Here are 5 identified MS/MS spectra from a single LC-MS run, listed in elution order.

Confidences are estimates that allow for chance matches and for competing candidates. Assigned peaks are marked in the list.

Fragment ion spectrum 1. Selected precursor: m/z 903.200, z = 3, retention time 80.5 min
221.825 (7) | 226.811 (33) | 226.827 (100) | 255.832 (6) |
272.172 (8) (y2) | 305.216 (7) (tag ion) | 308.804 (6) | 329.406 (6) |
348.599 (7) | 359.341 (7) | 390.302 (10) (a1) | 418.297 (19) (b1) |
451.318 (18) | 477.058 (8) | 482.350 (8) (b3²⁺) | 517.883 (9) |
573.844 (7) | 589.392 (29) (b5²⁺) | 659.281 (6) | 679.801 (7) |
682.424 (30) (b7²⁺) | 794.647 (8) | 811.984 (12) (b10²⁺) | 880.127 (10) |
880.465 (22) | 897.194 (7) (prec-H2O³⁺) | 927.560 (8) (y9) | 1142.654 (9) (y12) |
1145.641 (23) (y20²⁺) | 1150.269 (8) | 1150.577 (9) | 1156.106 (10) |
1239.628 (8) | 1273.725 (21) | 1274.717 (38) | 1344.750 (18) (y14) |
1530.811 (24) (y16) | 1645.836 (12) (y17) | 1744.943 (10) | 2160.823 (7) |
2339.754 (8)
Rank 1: [+304.2071]-ILK[+304.2071]VDADTTGASAVSTLALPR, 90%
Mods: a TMTpro tag on the N-terminus and a TMTpro tag on K3
Share of listed intensity explained: 37%
Source protein: Putative UVB-resistance protein (Bd2486, Q6MKB8)
Taxon: Bdellovibrio bacteriovorus
Measured neutral mass: 2706.578 Da

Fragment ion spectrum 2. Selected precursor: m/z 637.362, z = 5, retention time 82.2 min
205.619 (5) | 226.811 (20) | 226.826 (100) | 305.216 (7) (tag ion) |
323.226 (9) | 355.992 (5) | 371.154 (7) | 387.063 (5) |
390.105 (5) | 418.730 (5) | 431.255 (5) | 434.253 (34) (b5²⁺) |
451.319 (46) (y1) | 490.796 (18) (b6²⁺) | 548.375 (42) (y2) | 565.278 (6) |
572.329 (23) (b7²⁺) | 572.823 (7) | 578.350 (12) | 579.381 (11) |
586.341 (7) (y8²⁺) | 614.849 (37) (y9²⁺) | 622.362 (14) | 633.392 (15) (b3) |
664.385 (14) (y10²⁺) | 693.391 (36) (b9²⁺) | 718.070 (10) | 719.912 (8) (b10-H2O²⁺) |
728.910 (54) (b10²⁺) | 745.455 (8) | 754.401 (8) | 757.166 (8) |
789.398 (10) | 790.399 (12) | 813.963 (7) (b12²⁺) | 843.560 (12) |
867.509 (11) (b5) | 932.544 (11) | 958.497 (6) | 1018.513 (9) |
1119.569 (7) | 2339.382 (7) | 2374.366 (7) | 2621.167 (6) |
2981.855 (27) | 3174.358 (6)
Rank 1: [+304.2071]-NTLPHLYELALGGTAVGTGLNTHPK[+304.2071], 99%
Mods: a TMTpro tag on the N-terminus and a TMTpro tag on K25
Share of listed intensity explained: 49%
Source protein: Fumarate hydratase class II (fumC, Q6MNE0)
Taxon: Bdellovibrio bacteriovorus
Measured neutral mass: 3181.774 Da

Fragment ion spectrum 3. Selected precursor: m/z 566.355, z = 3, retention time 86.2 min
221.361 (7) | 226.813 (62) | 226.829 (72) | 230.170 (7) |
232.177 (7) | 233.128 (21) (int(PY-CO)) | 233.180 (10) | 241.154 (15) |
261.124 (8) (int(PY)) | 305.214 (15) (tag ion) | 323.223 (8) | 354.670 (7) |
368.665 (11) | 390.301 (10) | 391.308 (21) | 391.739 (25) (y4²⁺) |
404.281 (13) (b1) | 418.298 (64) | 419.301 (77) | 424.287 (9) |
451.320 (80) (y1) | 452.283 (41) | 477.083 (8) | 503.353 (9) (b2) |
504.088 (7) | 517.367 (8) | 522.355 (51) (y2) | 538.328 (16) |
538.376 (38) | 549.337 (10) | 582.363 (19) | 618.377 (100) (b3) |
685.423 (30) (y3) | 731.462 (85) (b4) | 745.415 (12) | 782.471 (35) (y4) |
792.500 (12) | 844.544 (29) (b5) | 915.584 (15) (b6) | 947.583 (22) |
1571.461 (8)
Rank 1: [+304.2071]-VVDLLAPYAK[+304.2071], 99%
Mods: a TMTpro tag on the N-terminus and a TMTpro tag on K10
Share of listed intensity explained: 47%
Source protein: ATP synthase subunit beta (atpD, Q6MGM7)
Taxon: Bdellovibrio bacteriovorus
Measured neutral mass: 1696.043 Da

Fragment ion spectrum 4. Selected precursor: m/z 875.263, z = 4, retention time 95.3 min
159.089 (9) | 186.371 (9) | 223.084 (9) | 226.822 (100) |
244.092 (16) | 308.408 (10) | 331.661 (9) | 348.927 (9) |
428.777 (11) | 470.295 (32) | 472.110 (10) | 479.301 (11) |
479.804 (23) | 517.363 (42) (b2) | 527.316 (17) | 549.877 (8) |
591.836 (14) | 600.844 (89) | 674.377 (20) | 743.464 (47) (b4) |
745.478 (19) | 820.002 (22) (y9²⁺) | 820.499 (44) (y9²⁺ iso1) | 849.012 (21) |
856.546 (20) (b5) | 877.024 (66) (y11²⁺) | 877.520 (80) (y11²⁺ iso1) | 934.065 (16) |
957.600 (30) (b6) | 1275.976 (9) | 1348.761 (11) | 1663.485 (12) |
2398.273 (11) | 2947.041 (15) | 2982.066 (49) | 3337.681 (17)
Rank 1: [+304.2071]-VLPELTNEFLATLGGPSDLETLK[+304.2071]K[+304.2071], 90%
Mods: a TMTpro tag on the N-terminus, a TMTpro tag on K23 and a TMTpro tag on K24
Share of listed intensity explained: 38%
Source protein: Trigger factor (tig, Q6MH01)
Taxon: Bdellovibrio bacteriovorus
Measured neutral mass: 3497.023 Da

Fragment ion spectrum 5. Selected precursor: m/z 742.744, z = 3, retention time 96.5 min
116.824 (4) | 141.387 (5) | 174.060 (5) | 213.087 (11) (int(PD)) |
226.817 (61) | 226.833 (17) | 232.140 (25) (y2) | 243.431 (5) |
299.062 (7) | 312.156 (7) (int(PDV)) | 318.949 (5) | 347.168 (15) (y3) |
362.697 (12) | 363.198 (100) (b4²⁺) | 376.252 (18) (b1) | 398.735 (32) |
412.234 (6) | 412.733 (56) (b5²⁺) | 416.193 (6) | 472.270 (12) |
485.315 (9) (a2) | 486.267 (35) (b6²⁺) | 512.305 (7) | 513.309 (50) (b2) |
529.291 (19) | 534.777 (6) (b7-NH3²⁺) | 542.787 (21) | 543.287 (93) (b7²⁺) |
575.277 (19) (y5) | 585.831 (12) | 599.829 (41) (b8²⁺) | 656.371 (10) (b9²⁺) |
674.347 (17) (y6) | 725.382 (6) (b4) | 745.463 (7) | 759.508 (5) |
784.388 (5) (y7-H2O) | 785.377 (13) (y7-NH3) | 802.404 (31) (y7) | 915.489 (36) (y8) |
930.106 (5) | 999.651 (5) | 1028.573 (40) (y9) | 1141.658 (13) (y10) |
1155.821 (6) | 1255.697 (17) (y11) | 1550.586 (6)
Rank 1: [+304.2071]-AHPDVFNILLQVLDDGR, 99%
Mods: a TMTpro tag on the N-terminus
Share of listed intensity explained: 71%
Source protein: Chaperone protein ClpB (clpB, Q6MIV0)
Taxon: Bdellovibrio bacteriovorus
Measured neutral mass: 2225.210 Da

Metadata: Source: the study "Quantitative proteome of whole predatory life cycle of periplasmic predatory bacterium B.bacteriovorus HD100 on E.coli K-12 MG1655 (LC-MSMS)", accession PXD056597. Organism: Bdellovibrio bacteriovorus HD100. Conditions of this sample: strain: HD100 and K-12 MG1655; material: cell pellet; genotype: wild type; medium: Ca/HEPES buffer. Digested with trypsin. The instrument used was Orbitrap Fusion Lumos.